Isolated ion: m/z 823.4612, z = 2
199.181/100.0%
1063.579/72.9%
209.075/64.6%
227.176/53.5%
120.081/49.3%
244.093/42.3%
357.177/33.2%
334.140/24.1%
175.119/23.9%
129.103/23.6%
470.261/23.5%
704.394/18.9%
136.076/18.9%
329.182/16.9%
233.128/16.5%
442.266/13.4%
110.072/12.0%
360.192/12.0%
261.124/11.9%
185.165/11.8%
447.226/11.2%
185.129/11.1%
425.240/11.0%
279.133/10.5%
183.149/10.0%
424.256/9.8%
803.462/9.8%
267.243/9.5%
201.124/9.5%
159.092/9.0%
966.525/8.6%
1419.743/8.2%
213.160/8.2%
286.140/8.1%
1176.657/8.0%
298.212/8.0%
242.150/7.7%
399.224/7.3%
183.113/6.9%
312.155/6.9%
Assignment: ILAGDLPYVTSEVLR, probability 0.99
Chemical formula: C75H124N18O23
Calculated monoisotopic mass: 1644.9087 Da
Bond coverage: 8 of 14
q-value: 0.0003
Order not fixed by the main ion series: G4-D5, T10-L14
Marked peaks:
199.181/100.0% [a2]
1063.579/72.9% [y9]
209.075/64.6% [?]
227.176/53.5% [b2]
120.081/49.3% [?]
244.093/42.3% [internal AGD]
357.177/33.2% [internal LAGD]
334.140/24.1% [?]
175.119/23.9% [y1]
129.103/23.6% [?]
470.261/23.5% [b5]
704.394/18.9% [y6]
136.076/18.9% [imm(Y)]
329.182/16.9% [?]
233.128/16.5% [internal PY-CO]
442.266/13.4% [a5]
110.072/12.0% [?]
360.192/12.0% [internal PYV]
261.124/11.9% [internal PY]
185.165/11.8% [internal VL-CO]
447.226/11.2% [?]
185.129/11.1% [internal LA]
425.240/11.0% [?]
279.133/10.5% [?]
183.149/10.0% [?]
424.256/9.8% [?]
803.462/9.8% [y7]
267.243/9.5% [?]
201.124/9.5% [internal VT]
159.092/9.0% [?]
966.525/8.6% [y8]
1419.743/8.2% [y13]
213.160/8.2% [internal VL]
286.140/8.1% [internal GDL]
1176.657/8.0% [y10]
298.212/8.0% [b3]
242.150/7.7% [internal LAG]
399.224/7.3% [?]
183.113/6.9% [internal VT-H2O]
312.155/6.9% [?]

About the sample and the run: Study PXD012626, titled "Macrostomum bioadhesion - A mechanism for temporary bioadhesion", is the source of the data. The analysed material came from Macrostomum lignano. Sample conditions: strain: DV1. Proteins were proteolysed with trypsin. Mass spectrometer: Q Exactive. Fragmentation method: HCD.